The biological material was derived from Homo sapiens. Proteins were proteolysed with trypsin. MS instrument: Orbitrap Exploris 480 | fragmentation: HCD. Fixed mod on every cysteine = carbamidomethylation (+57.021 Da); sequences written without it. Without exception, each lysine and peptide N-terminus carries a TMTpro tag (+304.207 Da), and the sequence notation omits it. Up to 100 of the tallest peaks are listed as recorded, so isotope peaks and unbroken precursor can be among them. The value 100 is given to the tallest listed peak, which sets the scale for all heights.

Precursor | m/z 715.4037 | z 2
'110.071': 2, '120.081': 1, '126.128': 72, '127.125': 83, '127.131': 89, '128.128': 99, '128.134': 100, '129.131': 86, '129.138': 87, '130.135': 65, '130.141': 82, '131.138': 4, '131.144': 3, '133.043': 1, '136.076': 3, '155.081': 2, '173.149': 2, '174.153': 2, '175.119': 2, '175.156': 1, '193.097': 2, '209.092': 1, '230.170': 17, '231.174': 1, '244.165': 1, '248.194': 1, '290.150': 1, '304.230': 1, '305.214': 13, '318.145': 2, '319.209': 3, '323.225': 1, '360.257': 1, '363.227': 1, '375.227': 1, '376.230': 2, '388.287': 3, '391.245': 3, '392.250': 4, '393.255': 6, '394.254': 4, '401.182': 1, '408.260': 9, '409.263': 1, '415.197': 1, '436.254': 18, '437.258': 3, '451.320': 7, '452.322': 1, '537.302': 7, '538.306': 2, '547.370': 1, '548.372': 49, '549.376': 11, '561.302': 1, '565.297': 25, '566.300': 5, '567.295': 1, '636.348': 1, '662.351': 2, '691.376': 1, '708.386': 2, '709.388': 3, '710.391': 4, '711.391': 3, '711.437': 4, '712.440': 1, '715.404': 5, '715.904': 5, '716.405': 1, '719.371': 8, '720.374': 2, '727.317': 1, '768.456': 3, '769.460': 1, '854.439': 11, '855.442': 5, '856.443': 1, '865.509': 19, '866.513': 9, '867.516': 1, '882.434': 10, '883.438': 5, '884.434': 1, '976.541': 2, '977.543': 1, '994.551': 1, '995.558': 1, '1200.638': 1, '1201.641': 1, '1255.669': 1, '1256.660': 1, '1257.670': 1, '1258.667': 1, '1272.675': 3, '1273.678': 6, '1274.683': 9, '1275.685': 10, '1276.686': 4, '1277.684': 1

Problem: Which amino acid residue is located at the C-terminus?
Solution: That is lysine (K).

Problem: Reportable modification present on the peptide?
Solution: None.

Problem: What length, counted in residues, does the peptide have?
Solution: Residues: 7.

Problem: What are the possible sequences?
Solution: MEPGYPK (confidence 0.99)

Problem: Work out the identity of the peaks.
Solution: y1 (451.32), y2 (548.37), y3 (711.44), y4 (768.46), y5 (865.51), y6 (994.55), b1 (436.25), b2 (565.30), b3 (662.35), b4 (719.37), b5 (882.43), y6-H2O (976.54), a1 (408.26), a2 (537.30), a4 (691.38), a5 (854.44), parent^2 (715.40), PG internal (155.08), PGY internal (318.15), PGYP internal (415.20), imm Y (136.08), tag ion (305.21), reporter (126.13), reporter (127.13), reporter (127.13), reporter (128.13), reporter (128.13), reporter (129.13), reporter (129.14), reporter (130.14), reporter (130.14), reporter (131.14), reporter (131.14), a1 isotope (409.26), b1 isotope (437.26), y1 isotope (452.32), a2 isotope (538.31), y2 isotope (549.38), b2 isotope (566.30), y3 isotope (712.44), parent^2 isotope (715.90), parent^2 2nd isotope (716.41), b4 isotope (720.37), y4 isotope (769.46), a5 isotope (855.44), a5 2nd isotope (856.44), y5 isotope (866.51), y5 2nd isotope (867.52), b5 isotope (883.44), b5 2nd isotope (884.43), y6-H2O isotope (977.54), y6 isotope (995.56)

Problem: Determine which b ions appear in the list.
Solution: b1, b2, b3, b4 and b5.

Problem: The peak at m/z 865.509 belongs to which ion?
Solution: The peak at m/z 865.509 is the ion y5, which here means the last 5 residues (PGYPK), charge 1+.

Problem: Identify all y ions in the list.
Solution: y1, y2, y3, y4, y5 and y6.

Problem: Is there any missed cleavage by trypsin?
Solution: Count: 0.